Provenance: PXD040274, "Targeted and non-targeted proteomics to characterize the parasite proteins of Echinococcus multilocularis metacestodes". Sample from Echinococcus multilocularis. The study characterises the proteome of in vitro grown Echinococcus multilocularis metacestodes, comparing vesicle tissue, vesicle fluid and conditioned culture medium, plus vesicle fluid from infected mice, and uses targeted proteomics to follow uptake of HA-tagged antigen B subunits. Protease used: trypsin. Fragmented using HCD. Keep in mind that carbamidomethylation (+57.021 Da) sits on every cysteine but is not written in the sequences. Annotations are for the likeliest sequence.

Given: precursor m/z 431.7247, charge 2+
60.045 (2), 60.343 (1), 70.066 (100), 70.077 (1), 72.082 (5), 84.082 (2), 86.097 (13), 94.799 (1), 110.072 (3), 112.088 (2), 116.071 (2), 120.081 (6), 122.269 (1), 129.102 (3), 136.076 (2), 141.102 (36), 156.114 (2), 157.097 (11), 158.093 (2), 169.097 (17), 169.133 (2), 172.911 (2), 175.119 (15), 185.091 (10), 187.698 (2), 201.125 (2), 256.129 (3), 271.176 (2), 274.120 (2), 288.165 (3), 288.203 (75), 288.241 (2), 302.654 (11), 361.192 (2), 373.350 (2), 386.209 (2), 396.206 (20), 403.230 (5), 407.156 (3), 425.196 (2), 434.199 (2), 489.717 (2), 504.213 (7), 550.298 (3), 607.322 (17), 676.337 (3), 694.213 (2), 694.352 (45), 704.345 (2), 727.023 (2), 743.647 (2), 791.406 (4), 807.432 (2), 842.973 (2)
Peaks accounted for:
175.12  y1
288.20  y2
403.23  y3
550.30  y4
607.32  y5
694.35  y6
791.41  y7
396.21  y7^2
169.10  b2
256.13  b3
158.09  y1-NH3
271.18  y2-NH3
676.34  y6-H2O
141.10  a2
157.10  internal PS-CO
185.09  internal PS
407.16  internal SGFD
60.05  imm(S)
70.07  imm(P)
86.10  imm(L/I)
112.09  imm(R-NH3)
120.08  imm(F)
Best match: APSGFDLR
ID confidence: firm, 99%
Modified residues: none
Elemental formula: C38H59N11O12
Theoretical neutral mass: 861.4345 Da
Precursor error: +0.4 ppm
Bond coverage: 7 of 7
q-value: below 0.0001
Organism: Echinococcus multilocularis
Residues the ladder does not order: none